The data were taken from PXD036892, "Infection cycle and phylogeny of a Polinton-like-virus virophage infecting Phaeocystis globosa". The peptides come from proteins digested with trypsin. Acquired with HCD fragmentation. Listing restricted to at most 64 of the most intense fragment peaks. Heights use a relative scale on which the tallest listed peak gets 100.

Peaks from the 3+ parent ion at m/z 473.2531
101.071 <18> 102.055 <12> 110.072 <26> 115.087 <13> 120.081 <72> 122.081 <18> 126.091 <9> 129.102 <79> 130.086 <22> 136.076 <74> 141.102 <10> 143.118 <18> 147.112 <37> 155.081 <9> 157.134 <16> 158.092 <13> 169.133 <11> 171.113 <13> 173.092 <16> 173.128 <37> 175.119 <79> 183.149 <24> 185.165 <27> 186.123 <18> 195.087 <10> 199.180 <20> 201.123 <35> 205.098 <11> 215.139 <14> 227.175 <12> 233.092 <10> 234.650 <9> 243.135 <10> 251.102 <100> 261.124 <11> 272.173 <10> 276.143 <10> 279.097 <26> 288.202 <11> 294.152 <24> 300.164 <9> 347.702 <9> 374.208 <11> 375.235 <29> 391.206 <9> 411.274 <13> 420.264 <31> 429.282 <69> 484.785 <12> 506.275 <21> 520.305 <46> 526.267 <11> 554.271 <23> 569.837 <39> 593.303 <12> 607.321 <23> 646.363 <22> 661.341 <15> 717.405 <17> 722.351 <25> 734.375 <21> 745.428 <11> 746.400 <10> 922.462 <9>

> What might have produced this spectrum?
GKNPVSLDTMSIR
Conf.: confident

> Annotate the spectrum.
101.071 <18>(?) 102.055 <12>(?) 110.072 <26>(?) 115.087 <13>(?) 120.081 <72>(?) 122.081 <18>(?) 126.091 <9>(?) 129.102 <79>(?) 130.086 <22>(?) 136.076 <74>(?) 141.102 <10>(?) 143.118 <18>(?) 147.112 <37>(?) 155.081 <9>(?) 157.134 <16>(?) 158.092 <13>(y1-NH3) 169.133 <11>(?) 171.113 <13>(?) 173.092 <16>(?) 173.128 <37>(?) 175.119 <79>(y1) 183.149 <24>(?) 185.165 <27>(?) 186.123 <18>(b2) 195.087 <10>(?) 199.180 <20>(?) 201.123 <35>(?) 205.098 <11>(?) 215.139 <14>(?) 227.175 <12>(?) 233.092 <10>(?) 234.650 <9>(?) 243.135 <10>(?) 251.102 <100>(?) 261.124 <11>(?) 272.173 <10>(a3) 276.143 <10>(?) 279.097 <26>(?) 288.202 <11>(y2) 294.152 <24>(?) 300.164 <9>(b3) 347.702 <9>(?) 374.208 <11>(?) 375.235 <29>(y3) 391.206 <9>(?) 411.274 <13>(?) 420.264 <31>(?) 429.282 <69>(?) 484.785 <12>(?) 506.275 <21>(y4) 520.305 <46>(?) 526.267 <11>(?) 554.271 <23>(?) 569.837 <39>(?) 593.303 <12>(?) 607.321 <23>(y5) 646.363 <22>(?) 661.341 <15>(?) 717.405 <17>(?) 722.351 <25>(y6) 734.375 <21>(?) 745.428 <11>(?) 746.400 <10>(?) 922.462 <9>(y8)

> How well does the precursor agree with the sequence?
Error in ppm: -1.4 (calculated m/z 473.2538).

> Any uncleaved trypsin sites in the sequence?
1 skipped, after K2.

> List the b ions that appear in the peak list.
b2 and b3.

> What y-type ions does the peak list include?
y1, y2, y3, y4, y5, y6 and y8.